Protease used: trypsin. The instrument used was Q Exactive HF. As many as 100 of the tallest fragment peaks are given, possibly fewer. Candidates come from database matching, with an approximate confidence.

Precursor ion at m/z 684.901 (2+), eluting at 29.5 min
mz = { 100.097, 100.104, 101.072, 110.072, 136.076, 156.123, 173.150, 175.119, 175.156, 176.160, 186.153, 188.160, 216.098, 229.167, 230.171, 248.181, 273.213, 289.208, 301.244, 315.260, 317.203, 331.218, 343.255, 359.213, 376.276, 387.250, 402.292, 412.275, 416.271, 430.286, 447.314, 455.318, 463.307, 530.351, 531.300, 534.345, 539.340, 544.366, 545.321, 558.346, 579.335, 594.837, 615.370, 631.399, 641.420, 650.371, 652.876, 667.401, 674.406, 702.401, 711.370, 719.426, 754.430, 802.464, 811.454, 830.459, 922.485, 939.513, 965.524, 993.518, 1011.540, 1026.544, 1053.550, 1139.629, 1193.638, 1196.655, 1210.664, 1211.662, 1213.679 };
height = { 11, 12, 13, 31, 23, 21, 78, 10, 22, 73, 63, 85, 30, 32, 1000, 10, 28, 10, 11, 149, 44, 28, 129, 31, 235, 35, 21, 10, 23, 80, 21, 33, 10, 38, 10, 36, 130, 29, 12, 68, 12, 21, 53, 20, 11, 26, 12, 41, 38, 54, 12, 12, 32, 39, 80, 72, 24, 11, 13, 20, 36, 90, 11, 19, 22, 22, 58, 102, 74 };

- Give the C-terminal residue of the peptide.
  Lysine (K)

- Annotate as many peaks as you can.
  376.28 [y1 +K[+229.1629]] | 539.34 [y2 +Y] | 667.40 [y3 +Q] | 754.43 [y4 +S] | 811.45 [y5 +G] | 939.51 [y6 +Q] | 1026.54 [y7 +S] | 343.26 [b1 +[+229.1629]-L] | 430.29 [b2 +S] | 558.35 [b3 +Q] | 615.37 [b4 +G] | 702.40 [b5 +S] | 830.46 [b6 +Q] | 993.52 [b7 +Y] | 650.37 [y3-NH3] | 922.49 [y6-NH3] | 412.28 [b2-H2O] | 315.26 [a1] | 402.29 [a2] | 530.35 [a3] | 674.41 [a5] | 802.46 [a6] | 965.52 [a7] | 101.07 [imm. Q] | 136.08 [imm. Y] | 230.17 [intact tag]

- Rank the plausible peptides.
  [+229.1629]-LSQGSQYK[+229.1629]
Chance of being right: 0.99

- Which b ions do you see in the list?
  b1, b2, b3, b4, b5, b6 and b7.